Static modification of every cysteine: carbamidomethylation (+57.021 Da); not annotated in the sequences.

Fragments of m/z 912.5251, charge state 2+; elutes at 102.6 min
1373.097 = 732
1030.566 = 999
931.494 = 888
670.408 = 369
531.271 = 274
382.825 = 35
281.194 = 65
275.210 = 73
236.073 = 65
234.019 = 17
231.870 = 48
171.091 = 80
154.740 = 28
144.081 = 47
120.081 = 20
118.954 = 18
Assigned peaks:
y4: 531.271
y8: 931.494
y9: 1030.566
Rank 1: LLTPQQIVTSVIPCVR [uncertain]

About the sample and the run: The sample under study is from Chlamydomonas reinhardtii. The sample: material: cells, membrane-enriched pellet; treatment: UV-B; time: 16 h; medium: High Salt Medium. enzyme=trypsin. MS/MS acquired on Q Exactive HF.